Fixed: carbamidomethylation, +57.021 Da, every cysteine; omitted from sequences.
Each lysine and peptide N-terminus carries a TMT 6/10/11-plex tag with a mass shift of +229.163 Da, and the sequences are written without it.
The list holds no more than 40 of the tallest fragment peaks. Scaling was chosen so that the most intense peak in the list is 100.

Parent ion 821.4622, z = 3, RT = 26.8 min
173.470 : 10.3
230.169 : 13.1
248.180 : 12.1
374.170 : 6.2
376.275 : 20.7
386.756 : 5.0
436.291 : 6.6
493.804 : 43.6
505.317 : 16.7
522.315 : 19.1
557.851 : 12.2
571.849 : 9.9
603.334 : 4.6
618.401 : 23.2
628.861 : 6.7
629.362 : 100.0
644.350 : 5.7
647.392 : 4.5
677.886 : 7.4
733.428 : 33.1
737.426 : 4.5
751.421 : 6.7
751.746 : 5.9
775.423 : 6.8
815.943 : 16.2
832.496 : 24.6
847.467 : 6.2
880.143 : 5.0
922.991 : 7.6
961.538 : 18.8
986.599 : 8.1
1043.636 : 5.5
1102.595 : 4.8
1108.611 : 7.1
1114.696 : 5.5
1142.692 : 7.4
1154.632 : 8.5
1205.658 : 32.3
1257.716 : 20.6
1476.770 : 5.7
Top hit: KNAVDGVDPFEVDLEK
Est. probability: 0.99
Not ruled out: none
Mods: only the fixed ones | Monoisotopic mass: 2461.3673 Da | Share of listed intensity explained: 83% | Backbone bonds with an ion: 13 of 15 | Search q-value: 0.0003 | Taxon: Chaetomium thermophilum | Observed mass: 2461.365 Da | Residues whose order the peaks leave open: K1-A3
Marked peaks:
230.169  tag ion
374.170  internal PFE
376.275  y1
386.756  b3(2+)
436.291  b4(2+)
493.804  b5(2+)
505.317  y2
522.315  b6(2+)
571.849  b7(2+)
603.334  y8(2+)
618.401  y3
629.362  b8(2+)
677.886  b9(2+)
733.428  y4
751.421  b10(2+)
815.943  b11(2+)
832.496  y5
922.991  b13(2+)
961.538  y6
986.599  b5
1108.611  y7
1114.696  a7
1142.692  b7
1205.658  y8
1257.716  b8
1476.770  y11

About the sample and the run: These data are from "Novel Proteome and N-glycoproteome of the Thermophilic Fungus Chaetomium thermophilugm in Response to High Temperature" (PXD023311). Species of origin: Thermochaetoides thermophila. Sample details: strain: CGMCC 3.17990; material: mycelium; medium: CCM medium; time: 3 days growth; temperature: 30, 50 and 55 °C mixed in one TMT set; fraction: 12. Proteolysis: trypsin. Precursors were fragmented using HCD; instrument: Q Exactive Plus.